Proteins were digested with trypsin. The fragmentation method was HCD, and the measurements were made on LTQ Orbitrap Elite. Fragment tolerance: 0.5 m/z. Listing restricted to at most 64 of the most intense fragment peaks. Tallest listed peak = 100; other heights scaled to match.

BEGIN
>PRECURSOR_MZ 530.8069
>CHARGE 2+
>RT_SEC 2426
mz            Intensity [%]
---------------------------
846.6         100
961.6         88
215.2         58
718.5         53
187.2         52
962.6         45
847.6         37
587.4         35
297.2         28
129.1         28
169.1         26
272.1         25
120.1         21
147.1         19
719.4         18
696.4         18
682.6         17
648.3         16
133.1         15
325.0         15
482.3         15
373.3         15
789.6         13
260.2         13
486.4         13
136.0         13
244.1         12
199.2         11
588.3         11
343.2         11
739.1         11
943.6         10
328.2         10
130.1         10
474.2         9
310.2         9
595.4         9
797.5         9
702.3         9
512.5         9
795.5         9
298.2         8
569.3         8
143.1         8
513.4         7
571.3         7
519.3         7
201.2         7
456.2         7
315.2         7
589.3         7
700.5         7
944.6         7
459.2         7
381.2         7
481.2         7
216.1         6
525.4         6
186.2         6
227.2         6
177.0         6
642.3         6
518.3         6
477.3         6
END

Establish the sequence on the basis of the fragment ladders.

From precursor m/z 530.8069 and charge 2+, the neutral mass comes to 1059.599 Da.

Stepping through the y ions from the C-terminus, beginning from water plus a proton (19.018):
y1 147.1: +128.1 = K/Q
y2 260.2: +113.1 = L/I
y3 373.3: +113.1 = L/I
y4 486.4: +113.1 = L/I
y5 587.4: +101.0 = T
y6 718.5: +131.1 = M
y7 789.6: +71.1 = A
y8 846.6: +57.0 = G
y9 961.6: +115.0 = D
From the last y ion to the whole peptide (MH+): 99.0 = V

b ladder (N-terminus first), start = proton (1.007):
b2 215.2: +214.2 = a gap that could be D + V, or L/I + T
b3 272.1: +56.9 = G
b4 343.2: +71.1 = A
b5 474.2: +131.0 = M

The match is the peptide VDGAMTLLLK. Its calculated mass is 1059.600 Da. The masses do not tell L from I or K from Q, so that choice is not read from the ladders.

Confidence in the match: secure, 99%
Labelled peaks: 129.1 is y1-H2O | 147.1 is y1 | 187.2 is a2 | 215.2 is b2 | 244.1 is a3 | 260.2 is y2 | 272.1 is b3 | 315.2 is a4 | 343.2 is b4 | 373.3 is y3 | 456.2 is b5-H2O | 474.2 is b5 | 481.2 is y9^2 | 486.4 is y4 | 587.4 is y5 | 588.3 is y5 13C | 700.5 is y6-H2O | 718.5 is y6 | 719.4 is y6 13C | 789.6 is y7 | 846.6 is y8 | 847.6 is y8 13C | 943.6 is y9-H2O | 961.6 is y9 | 962.6 is y9 13C